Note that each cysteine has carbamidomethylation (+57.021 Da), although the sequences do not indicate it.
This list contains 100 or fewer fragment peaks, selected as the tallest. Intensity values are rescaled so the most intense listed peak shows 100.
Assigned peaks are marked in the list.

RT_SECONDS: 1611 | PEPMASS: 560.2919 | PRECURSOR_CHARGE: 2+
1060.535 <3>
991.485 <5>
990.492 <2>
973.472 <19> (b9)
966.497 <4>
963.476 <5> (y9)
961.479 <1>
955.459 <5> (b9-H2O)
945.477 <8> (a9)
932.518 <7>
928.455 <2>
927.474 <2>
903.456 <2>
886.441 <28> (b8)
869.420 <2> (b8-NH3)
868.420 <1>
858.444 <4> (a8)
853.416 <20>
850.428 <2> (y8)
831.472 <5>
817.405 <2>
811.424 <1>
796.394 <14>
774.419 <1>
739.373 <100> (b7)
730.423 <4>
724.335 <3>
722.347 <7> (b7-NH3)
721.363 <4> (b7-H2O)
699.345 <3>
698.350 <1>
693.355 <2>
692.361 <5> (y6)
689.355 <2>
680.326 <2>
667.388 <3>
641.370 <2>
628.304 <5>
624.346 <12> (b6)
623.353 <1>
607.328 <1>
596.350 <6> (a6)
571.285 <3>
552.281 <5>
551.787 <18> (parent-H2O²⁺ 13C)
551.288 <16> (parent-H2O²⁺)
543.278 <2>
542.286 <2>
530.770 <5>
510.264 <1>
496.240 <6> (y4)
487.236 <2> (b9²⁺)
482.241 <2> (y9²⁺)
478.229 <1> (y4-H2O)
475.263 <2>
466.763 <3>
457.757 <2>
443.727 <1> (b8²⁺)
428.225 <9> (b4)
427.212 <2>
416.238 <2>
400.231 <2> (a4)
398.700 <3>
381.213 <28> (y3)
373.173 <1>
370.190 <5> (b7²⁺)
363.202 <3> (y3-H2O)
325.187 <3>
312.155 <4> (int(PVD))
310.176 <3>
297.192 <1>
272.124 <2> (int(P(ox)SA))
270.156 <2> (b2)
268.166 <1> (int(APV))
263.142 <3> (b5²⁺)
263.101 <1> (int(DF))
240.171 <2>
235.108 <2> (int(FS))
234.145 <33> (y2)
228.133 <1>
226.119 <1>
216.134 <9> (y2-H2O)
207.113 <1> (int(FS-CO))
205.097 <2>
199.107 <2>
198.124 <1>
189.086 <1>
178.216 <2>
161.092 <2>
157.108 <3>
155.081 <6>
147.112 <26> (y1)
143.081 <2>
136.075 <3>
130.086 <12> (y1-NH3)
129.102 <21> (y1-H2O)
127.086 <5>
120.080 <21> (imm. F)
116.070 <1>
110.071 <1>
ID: RP(ox)SAPVDFSK
Est. probability: 90%
Mods: oxidation on P2
Elemental formula: C49H78N14O16
Theoretical neutral mass: 1118.5720 Da
Error: -2.5 ppm
Matched intensity: 71%
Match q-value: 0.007
From protein: LRP chaperone MESD (MESD, Q14696)
Taxon: Homo sapiens
Precursor neutral mass: 1118.569 Da
Order not shown by the fragments: S3-A4

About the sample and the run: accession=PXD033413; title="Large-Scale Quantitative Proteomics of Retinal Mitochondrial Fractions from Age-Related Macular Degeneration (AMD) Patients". The origin of the sample is Homo sapiens. Sample conditions: material: retinal pigment epithelium, organelle-enriched fraction; clinical group: early AMD (Minnesota Grading System stage 2). Cleavage enzyme: trypsin. The instrument was Orbitrap Fusion Lumos.